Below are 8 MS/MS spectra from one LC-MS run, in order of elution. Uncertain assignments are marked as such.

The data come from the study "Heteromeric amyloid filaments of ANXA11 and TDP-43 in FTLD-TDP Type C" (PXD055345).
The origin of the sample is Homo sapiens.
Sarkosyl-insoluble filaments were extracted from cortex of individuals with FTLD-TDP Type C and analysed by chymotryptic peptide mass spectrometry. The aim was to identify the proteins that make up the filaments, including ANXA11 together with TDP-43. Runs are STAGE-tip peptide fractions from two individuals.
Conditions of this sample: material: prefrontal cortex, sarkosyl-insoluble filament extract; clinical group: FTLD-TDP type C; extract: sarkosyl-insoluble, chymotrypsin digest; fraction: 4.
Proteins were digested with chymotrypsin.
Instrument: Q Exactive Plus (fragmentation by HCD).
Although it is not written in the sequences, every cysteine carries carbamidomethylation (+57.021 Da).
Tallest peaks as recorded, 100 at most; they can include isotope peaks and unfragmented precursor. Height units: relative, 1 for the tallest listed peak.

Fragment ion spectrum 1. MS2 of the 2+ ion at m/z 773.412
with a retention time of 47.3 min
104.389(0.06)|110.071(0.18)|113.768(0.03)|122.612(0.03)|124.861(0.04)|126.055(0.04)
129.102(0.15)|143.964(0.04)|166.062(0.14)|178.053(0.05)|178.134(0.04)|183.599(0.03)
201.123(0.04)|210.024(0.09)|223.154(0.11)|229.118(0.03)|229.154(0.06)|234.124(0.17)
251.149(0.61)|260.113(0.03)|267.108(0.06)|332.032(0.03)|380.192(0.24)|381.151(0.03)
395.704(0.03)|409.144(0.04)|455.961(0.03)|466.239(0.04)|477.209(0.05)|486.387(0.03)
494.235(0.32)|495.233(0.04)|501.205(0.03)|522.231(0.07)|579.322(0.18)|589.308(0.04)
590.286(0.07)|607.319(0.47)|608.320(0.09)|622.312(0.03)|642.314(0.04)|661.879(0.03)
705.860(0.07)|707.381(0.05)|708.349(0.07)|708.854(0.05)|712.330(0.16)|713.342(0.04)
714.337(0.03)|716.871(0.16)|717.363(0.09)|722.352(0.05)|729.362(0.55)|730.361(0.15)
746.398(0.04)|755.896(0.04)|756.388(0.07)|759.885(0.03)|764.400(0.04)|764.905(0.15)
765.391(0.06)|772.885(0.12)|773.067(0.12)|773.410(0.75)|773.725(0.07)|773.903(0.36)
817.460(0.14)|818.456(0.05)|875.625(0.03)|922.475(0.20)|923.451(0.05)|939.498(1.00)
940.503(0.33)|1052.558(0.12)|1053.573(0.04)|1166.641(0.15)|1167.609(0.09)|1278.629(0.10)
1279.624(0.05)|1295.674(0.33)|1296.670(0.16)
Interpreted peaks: {"729.362": "y6", "939.498": "y8 +PI", "1166.641": "y10 +NL", "1295.674": "y11 +E", "716.871": "y12++ +H", "251.149": "b2 +LH", "380.192": "b3 +E", "494.235": "b4 +N", "607.319": "b5 +L", "817.460": "b7 +PI", "707.381": "b12++", "712.330": "y6-NH3", "922.475": "y8-NH3", "1278.629": "y11-NH3", "708.349": "y12-NH3++", "477.209": "b4-NH3", "589.308": "b5-H2O", "590.286": "b5-NH3", "223.154": "a2", "466.239": "a4", "579.322": "a5", "764.400": "precursor-H2O++", "764.905": "precursor-NH3++", "773.410": "precursor++", "267.108": "internal HE", "381.151": "internal HEN", "110.071": "Imm-H", "608.320": "b5 isotope", "708.854": "y12-NH3++ isotope", "730.361": "y6 isotope", "940.503": "y8 isotope", "1279.624": "y11-NH3 isotope", "1296.670": "y11 isotope"}
Rank 1: LHENLPIPQRNTN
Match confidence: 0.98
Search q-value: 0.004; Observed mass: 1544.809 Da; Order taken from the database: P6-I7, P8-T12

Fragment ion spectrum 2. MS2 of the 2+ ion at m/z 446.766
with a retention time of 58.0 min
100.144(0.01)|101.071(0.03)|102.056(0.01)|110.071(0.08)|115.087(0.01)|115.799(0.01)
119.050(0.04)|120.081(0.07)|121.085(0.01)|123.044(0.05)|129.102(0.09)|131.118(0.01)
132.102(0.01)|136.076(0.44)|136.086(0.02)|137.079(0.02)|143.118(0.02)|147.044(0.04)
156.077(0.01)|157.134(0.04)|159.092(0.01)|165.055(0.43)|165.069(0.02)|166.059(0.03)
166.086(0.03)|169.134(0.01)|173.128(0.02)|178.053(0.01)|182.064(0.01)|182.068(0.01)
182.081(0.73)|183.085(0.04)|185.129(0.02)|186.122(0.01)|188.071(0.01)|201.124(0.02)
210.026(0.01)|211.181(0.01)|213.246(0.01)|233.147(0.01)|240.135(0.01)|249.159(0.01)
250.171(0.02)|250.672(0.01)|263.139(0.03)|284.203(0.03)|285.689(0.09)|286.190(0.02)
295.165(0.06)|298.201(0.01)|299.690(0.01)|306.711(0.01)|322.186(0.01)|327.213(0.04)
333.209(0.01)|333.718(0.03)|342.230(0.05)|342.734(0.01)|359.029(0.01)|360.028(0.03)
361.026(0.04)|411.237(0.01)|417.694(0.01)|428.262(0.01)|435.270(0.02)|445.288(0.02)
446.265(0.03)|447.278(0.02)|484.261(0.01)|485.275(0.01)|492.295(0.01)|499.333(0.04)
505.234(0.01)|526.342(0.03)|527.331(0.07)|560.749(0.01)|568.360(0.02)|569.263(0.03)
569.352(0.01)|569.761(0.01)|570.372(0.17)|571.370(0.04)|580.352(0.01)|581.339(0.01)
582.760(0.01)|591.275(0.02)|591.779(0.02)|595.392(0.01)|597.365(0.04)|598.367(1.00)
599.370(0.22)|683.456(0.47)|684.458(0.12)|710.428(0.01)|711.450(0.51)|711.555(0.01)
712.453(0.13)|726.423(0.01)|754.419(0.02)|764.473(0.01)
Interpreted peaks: {"182.081": "y1 +Y", "295.165": "y2 +I", "327.213": "b3 +GIR", "428.262": "b4 +T", "527.331": "b5 +V", "598.367": "b6 +A", "299.690": "b6++", "711.450": "b7 +I", "411.237": "b4-NH3", "580.352": "b6-H2O", "581.339": "b6-NH3", "143.118": "a2", "499.333": "a5", "570.372": "a6", "683.456": "a7", "157.134": "internal AI-CO", "173.128": "internal TV-CO", "185.129": "internal AI", "201.124": "internal TV", "136.076": "Imm-Y", "137.079": "Imm-Y isotope", "183.085": "y1 isotope", "571.370": "a6 isotope", "599.370": "b6 isotope", "684.458": "a7 isotope", "712.453": "b7 isotope"}
Rank 1: GIRTVAIY
Match confidence: 0.90
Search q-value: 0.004; Observed mass: 891.517 Da; Order taken from the database: G1-R3

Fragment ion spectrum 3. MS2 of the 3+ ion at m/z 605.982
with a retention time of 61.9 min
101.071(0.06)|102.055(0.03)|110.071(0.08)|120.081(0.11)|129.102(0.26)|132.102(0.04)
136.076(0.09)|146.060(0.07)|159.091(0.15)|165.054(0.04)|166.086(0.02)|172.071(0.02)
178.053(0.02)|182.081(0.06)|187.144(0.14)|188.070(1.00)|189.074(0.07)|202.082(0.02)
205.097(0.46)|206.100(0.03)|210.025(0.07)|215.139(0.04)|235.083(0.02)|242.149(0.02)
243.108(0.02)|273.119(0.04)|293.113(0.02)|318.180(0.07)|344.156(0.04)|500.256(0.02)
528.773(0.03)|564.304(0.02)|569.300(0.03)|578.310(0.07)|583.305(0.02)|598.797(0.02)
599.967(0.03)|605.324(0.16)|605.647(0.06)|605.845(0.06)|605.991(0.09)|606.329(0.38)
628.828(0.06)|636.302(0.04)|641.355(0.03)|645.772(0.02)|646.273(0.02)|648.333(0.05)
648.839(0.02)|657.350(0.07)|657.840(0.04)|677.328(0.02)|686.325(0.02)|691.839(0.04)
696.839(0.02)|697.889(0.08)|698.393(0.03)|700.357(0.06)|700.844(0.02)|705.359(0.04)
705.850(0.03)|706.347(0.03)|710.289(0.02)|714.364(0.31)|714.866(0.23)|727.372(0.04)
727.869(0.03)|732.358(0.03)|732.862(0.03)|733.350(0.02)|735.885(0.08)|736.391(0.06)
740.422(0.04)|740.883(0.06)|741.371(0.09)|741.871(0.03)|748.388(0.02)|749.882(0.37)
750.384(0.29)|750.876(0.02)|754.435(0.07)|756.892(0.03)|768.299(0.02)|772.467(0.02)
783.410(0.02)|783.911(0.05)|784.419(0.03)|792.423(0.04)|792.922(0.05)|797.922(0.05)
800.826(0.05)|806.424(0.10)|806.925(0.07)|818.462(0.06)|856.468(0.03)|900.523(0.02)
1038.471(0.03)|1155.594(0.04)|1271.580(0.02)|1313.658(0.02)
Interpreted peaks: {"205.097": "y1 +W", "318.180": "y2 +L", "528.773": "b10++", "578.310": "b11++ +V", "628.828": "b12++ +T", "657.350": "b13++ +G", "714.364": "b14++ +N", "749.882": "b15++ +A", "806.424": "b16++ +L", "569.300": "b11-H2O++", "648.333": "b13-H2O++", "705.359": "b14-H2O++", "705.850": "b14-NH3++", "740.883": "b15-H2O++", "741.371": "b15-NH3++", "243.108": "internal GNA", "273.119": "internal TGN", "344.156": "internal TGNA", "102.055": "Imm-E", "159.091": "Imm-W", "206.100": "y1 isotope", "648.839": "b13-H2O++ isotope", "706.347": "b14-NH3++ isotope", "714.866": "b14++ isotope", "741.871": "b15-NH3++ isotope", "750.384": "b15++ isotope", "806.925": "b16++ isotope"}
Rank 1: VKENARSPSSVTGNALW
Match confidence: 0.90
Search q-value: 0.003; Observed mass: 1814.924 Da; Order taken from the database: V1-S10

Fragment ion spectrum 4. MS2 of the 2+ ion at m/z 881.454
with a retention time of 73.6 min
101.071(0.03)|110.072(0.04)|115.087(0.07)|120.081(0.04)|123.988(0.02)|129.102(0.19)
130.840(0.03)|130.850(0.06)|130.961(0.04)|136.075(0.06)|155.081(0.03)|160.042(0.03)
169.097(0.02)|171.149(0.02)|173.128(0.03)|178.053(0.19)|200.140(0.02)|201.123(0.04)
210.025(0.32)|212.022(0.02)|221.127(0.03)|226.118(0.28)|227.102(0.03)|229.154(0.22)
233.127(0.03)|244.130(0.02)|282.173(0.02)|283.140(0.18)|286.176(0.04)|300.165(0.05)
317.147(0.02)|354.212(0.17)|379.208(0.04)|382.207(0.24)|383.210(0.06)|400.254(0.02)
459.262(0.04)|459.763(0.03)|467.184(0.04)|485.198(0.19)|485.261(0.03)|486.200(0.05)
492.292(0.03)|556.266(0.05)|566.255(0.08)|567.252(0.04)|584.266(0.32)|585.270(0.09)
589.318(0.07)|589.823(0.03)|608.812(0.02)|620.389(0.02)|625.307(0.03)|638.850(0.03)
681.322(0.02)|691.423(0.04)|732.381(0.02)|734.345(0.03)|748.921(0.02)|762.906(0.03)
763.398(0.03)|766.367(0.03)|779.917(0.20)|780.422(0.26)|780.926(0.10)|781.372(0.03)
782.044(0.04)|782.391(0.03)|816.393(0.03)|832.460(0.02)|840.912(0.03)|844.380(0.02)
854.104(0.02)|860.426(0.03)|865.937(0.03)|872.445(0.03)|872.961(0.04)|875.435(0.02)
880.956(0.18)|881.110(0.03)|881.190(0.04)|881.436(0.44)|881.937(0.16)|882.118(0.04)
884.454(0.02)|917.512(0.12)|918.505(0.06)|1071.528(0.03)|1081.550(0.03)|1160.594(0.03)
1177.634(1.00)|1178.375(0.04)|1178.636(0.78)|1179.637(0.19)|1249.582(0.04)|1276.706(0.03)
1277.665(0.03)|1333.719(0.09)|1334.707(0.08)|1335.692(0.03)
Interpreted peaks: -
Rank 1: none found
Observed mass: 1760.893 Da

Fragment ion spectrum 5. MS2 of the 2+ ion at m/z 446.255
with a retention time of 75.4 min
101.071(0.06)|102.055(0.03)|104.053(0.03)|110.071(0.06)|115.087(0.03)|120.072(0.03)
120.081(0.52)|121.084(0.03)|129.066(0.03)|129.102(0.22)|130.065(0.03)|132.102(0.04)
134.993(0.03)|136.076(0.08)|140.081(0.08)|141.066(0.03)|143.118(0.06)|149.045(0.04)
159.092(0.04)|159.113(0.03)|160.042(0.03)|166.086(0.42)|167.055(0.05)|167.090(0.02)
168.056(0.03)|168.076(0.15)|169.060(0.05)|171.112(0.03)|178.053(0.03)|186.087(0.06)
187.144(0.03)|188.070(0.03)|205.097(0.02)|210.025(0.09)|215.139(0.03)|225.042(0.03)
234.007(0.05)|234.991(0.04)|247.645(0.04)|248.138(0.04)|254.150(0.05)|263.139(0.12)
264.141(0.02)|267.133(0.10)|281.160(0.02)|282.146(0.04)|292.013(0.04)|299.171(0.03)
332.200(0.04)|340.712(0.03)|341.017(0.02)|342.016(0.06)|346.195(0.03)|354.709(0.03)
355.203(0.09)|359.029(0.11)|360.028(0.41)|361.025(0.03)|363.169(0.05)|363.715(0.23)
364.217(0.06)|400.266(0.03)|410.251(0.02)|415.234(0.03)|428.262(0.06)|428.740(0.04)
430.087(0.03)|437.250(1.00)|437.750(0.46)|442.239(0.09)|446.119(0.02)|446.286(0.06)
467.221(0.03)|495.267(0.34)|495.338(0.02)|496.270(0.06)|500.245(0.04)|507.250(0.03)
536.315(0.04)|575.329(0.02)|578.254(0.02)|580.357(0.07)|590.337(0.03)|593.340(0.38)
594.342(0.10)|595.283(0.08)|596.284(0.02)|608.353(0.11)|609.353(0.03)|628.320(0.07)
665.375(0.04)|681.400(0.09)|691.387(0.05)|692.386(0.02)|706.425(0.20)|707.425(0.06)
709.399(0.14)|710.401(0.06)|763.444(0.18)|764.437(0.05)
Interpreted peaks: {"166.086": "y1 +F", "267.133": "y2 +T", "536.315": "y4 +RL", "593.340": "y5 +G", "706.425": "y6 +L", "763.444": "y7 +G", "186.087": "b2 +QG", "299.171": "b3 +L", "363.715": "b7++", "575.329": "y5-H2O", "168.076": "b2-H2O", "169.060": "b2-NH3", "281.160": "b3-H2O", "282.146": "b3-NH3", "495.267": "b5-NH3", "247.645": "b5-H2O++", "248.138": "b5-NH3++", "608.353": "b6-NH3", "709.399": "b7-NH3", "354.709": "b7-H2O++", "355.203": "b7-NH3++", "101.071": "a1", "437.250": "precursor-H2O++", "143.118": "internal GL-CO", "171.112": "internal GL", "187.144": "internal LT-CO", "215.139": "internal LT", "428.262": "internal GRLT", "120.081": "Imm-F", "121.084": "Imm-F isotope", "167.090": "y1 isotope", "364.217": "b7++ isotope", "437.750": "precursor-H2O++ isotope", "496.270": "b5-NH3 isotope", "594.342": "y5 isotope", "609.353": "b6-NH3 isotope", "707.425": "y6 isotope", "710.401": "b7-NH3 isotope"}
Rank 1: QGLGRLTF
Match confidence: 0.95
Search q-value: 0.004; Observed mass: 890.495 Da; Order taken from the database: R5-L6

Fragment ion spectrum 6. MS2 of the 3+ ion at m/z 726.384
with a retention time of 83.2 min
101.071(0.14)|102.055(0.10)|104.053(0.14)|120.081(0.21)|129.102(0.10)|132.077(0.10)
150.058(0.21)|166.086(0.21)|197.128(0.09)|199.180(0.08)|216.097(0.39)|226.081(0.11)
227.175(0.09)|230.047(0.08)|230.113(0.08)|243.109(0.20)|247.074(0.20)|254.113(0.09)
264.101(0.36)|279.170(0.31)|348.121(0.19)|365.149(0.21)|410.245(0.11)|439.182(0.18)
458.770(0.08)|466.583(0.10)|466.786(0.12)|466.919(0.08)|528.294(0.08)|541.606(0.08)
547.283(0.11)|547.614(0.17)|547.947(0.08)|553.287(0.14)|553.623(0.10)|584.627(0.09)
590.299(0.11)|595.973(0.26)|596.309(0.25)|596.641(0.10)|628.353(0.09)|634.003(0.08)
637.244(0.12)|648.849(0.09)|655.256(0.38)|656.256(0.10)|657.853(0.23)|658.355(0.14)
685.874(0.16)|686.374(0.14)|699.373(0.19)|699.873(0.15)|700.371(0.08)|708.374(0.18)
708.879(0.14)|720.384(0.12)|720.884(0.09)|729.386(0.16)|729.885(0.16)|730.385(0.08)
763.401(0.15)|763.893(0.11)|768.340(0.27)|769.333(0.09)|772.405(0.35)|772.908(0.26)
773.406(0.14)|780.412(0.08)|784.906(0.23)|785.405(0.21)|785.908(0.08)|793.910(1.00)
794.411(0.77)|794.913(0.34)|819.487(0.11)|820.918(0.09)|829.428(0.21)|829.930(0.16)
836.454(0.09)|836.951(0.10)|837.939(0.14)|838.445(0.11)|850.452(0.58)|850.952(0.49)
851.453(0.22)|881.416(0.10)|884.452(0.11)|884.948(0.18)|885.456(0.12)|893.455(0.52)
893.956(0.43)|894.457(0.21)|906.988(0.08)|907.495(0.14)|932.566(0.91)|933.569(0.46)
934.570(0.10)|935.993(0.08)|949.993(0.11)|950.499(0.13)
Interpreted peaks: {"166.086": "y1 +F", "279.170": "y2 +L", "528.294": "b9++", "657.853": "b12++ +TSA", "708.374": "b13++ +T", "772.405": "b14++ +Q", "829.428": "b15++ +N", "893.455": "b16++ +Q", "949.993": "b17++ +L", "648.849": "b12-H2O++", "699.373": "b13-H2O++", "763.401": "b14-H2O++", "763.893": "b14-NH3++", "820.918": "b15-NH3++", "884.452": "b16-H2O++", "884.948": "b16-NH3++", "102.055": "a1", "720.384": "precursor-H2O+++", "101.071": "Imm-Q", "120.081": "Imm-F", "658.355": "b12++ isotope", "699.873": "b13-H2O++ isotope", "700.371": "b13-H2O++ 2nd isotope", "708.879": "b13++ isotope", "772.908": "b14++ isotope", "773.406": "b14++ 2nd isotope", "829.930": "b15++ isotope", "885.456": "b16-NH3++ isotope", "893.956": "b16++ isotope", "894.457": "b16++ 2nd isotope", "950.499": "b17++ isotope"}
Rank 1: EGRLKQTEITSATQNQLLF
Match confidence: 0.90
Close rivals: KLIQHAQIPPEDSEIITNM (prob. 0.05)
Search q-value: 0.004; Observed mass: 2176.130 Da; Order taken from the database: E1-I9, T10-A12

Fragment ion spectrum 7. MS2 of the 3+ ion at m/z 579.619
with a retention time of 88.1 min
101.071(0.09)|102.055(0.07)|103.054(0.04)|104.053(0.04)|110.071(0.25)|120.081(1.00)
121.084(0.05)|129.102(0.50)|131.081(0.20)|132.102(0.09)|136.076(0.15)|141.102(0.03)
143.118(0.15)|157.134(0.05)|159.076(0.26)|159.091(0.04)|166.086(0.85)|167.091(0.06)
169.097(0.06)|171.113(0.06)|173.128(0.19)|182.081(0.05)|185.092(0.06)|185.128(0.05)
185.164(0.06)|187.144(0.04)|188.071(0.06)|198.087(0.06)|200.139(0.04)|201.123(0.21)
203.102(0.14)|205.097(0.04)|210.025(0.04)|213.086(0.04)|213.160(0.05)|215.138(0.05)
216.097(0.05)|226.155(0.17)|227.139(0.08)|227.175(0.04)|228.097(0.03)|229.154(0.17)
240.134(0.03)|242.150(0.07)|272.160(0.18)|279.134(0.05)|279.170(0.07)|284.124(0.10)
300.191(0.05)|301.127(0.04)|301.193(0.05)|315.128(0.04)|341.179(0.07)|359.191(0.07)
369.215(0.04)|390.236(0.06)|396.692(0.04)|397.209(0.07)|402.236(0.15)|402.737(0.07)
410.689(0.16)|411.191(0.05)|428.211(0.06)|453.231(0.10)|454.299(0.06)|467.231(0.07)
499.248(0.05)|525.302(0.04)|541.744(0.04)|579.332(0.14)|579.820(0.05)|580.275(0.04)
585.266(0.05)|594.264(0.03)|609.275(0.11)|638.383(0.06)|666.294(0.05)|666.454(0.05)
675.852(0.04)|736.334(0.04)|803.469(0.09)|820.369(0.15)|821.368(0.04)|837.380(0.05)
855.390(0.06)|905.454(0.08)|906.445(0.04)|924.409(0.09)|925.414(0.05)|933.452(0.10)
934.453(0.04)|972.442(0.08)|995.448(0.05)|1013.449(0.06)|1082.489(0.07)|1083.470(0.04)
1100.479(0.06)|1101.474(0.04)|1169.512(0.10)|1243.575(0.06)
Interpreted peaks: -
Rank 1: unidentified
Observed mass: 1735.835 Da

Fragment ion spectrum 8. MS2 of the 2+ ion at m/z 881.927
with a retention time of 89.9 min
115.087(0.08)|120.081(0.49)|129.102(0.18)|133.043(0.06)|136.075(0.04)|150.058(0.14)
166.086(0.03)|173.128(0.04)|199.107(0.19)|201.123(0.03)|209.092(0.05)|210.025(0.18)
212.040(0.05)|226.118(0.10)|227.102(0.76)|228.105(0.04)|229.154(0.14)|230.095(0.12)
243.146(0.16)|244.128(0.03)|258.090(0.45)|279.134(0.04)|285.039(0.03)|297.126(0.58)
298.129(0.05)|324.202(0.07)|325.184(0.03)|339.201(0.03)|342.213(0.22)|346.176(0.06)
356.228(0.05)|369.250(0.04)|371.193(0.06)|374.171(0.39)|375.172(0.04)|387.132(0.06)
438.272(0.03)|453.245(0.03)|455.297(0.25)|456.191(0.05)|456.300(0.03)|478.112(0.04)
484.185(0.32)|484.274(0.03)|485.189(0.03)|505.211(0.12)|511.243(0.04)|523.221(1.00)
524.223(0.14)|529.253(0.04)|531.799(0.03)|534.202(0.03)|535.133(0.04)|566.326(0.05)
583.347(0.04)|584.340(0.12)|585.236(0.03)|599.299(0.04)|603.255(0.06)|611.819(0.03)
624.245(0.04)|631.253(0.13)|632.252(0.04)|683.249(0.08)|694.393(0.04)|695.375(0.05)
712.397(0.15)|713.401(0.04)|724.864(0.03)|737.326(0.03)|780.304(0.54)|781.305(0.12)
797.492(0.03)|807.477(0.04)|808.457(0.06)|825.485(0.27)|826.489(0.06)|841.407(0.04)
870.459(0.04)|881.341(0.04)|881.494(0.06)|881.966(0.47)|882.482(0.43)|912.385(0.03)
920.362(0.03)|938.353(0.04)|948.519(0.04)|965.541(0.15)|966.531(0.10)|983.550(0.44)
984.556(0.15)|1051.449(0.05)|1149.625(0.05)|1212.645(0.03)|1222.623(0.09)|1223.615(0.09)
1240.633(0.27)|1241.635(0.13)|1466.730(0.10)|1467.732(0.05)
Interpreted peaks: -
Rank 1: no peptide assigned
Observed mass: 1761.839 Da